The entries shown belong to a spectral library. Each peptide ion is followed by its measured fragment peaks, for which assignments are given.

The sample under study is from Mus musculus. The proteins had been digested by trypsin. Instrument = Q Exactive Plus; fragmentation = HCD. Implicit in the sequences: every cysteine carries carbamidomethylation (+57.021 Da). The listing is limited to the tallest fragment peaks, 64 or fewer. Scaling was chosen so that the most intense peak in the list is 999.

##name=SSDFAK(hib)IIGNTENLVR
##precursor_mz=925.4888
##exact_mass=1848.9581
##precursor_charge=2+
# m/z | intensidade | atribuição
120.081 | 128 | imm F
129.102 | 60 | 
136.076 | 55 | 
147.113 | 43 | 
152.107 | 85 | 
157.061 | 46 | b2-H2O
170.118 | 488 | 
173.470 | 42 | 
173.489 | 51 | 
175.119 | 238 | y1
187.087 | 41 | 
187.144 | 291 | 
218.151 | 65 | 
235.108 | 49 | int. DF-CO
246.124 | 118 | 
263.103 | 48 | int. DF
272.088 | 151 | b3-H2O
274.118 | 220 | 
274.188 | 46 | y2
286.177 | 178 | int. AK(hib)
290.099 | 224 | b3
300.228 | 122 | int. K(hib)I-CO
328.223 | 53 | int. K(hib)I
330.166 | 56 | 
334.140 | 66 | int. DFA
350.136 | 65 | int. SDF
403.169 | 43 | 
409.172 | 64 | a4
419.156 | 44 | b4-H2O
429.237 | 43 | 
432.283 | 63 | 
433.247 | 86 | int. FAK(hib)
437.168 | 55 | b4
462.200 | 48 | 
472.183 | 46 | 
484.292 | 47 | y4-NH3
490.193 | 105 | b5-H2O
501.315 | 148 | y4
508.204 | 162 | b5
531.355 | 39 | 
548.273 | 79 | int. DFAK(hib)
576.273 | 49 | 
589.368 | 52 | 
629.286 | 46 | 
630.358 | 51 | y5
644.433 | 45 | 
651.304 | 41 | 
702.455 | 38 | 
704.329 | 73 | b6-H2O
722.331 | 107 | b6
731.406 | 79 | y6
815.537 | 46 | 
845.449 | 153 | y7
885.446 | 78 | y8-NH3
902.470 | 857 | y8
998.542 | 114 | 
999.533 | 64 | 
1000.556 | 52 | 
1015.557 | 999 | y9
1111.621 | 72 | y10-NH3
1128.641 | 764 | y10
1148.616 | 40 | 
1342.770 | 273 | y11
1413.808 | 97 | y12
Estimated confidence: 0.90

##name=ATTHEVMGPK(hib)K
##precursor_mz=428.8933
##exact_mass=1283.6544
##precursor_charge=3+
# m/z | intensidade | atribuição
100.076 | 210 | 
104.053 | 582 | imm M
110.060 | 112 | 
110.072 | 874 | imm H
127.087 | 279 | 
129.102 | 403 | y1-H2O
130.087 | 233 | y1-NH3
145.098 | 349 | a2
147.113 | 252 | y1
152.108 | 262 | 
155.081 | 143 | b2-H2O
167.093 | 124 | 
170.118 | 806 | 
172.108 | 88 | 
173.092 | 195 | b2
175.119 | 106 | 
187.144 | 275 | 
195.089 | 142 | 
199.181 | 100 | 
201.124 | 139 | 
211.118 | 114 | int. TH-CO
222.087 | 81 | 
229.652 | 122 | y3++
239.115 | 651 | int. TH
249.099 | 84 | int. HE-H2O
267.109 | 280 | int. HE
284.197 | 289 | int. PK(hib)-CO
289.633 | 88 | 
297.654 | 92 | 
306.162 | 342 | 
312.194 | 205 | int. PK(hib)
322.150 | 86 | int. TTH-H2O
340.161 | 180 | int. TTH
343.237 | 147 | y2-H2O
348.167 | 129 | int. HEV-H2O
350.145 | 122 | int. THE-H2O
351.201 | 120 | 
352.198 | 121 | 
359.029 | 472 | 
361.246 | 577 | y2
366.178 | 175 | int. HEV
368.156 | 299 | int. THE
369.213 | 657 | int. GPK(hib)
383.204 | 107 | a4
411.199 | 153 | b4
439.231 | 103 | 
440.288 | 84 | y3-H2O
458.299 | 565 | y3
467.227 | 86 | int. THEV
469.204 | 175 | int. TTHE
498.306 | 199 | 
500.256 | 140 | int. MGPK(hib)
506.270 | 178 | y8++
512.246 | 121 | a5
515.321 | 999 | y4
540.242 | 467 | b5
568.275 | 117 | 
571.300 | 126 | 
639.313 | 225 | b6
646.362 | 425 | y5
726.414 | 84 | 
745.436 | 228 | y6
856.459 | 102 | y7-H2O
874.474 | 260 | y7
Estimated confidence: 0.90

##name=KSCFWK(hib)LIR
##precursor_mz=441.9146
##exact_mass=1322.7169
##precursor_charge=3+
# m/z | intensidade | atribuição
105.066 | 26 | 
116.071 | 62 | 
120.081 | 307 | imm F
129.103 | 153 | 
130.065 | 424 | 
130.098 | 33 | 
132.081 | 73 | 
133.044 | 26 | imm C(cam)
136.076 | 45 | 
149.810 | 78 | 
149.824 | 37 | 
152.107 | 301 | 
156.114 | 58 | 
158.093 | 79 | y1-NH3
159.092 | 734 | imm W
170.061 | 106 | 
170.118 | 426 | 
173.486 | 32 | 
175.119 | 678 | y1
187.087 | 88 | 
187.145 | 103 | 
198.124 | 37 | b2-H2O
199.181 | 185 | int. LI-CO
216.135 | 29 | b2
220.075 | 24 | int. SC-CO
227.176 | 54 | int. LI
231.149 | 66 | 
237.136 | 25 | 
244.113 | 30 | 
248.071 | 162 | int. SC
270.161 | 34 | 
271.177 | 138 | y2-NH3
280.113 | 96 | int. CF-CO
282.217 | 64 | 
288.204 | 474 | y2
300.229 | 114 | int. K(hib)L-CO
304.129 | 101 | 
306.159 | 33 | 
308.107 | 139 | int. CF
328.225 | 42 | int. K(hib)L
340.146 | 30 | 
341.163 | 39 | 
358.157 | 30 | b3-H2O
366.251 | 36 | 
376.166 | 68 | b3
384.262 | 65 | y3-NH3
395.139 | 130 | int. SCF
401.232 | 25 | 
401.288 | 999 | y3
432.225 | 30 | 
494.190 | 29 | int. CFW
495.246 | 82 | 
505.223 | 46 | b4-H2O
506.213 | 26 | b4-NH3
523.233 | 112 | b4
581.221 | 34 | int. SCFW
597.407 | 118 | y4-H2O
598.402 | 62 | 
615.422 | 598 | y4
681.322 | 84 | a5
709.317 | 58 | b5
726.341 | 203 | 
783.496 | 24 | 
801.500 | 41 | y5
Estimated confidence: 0.90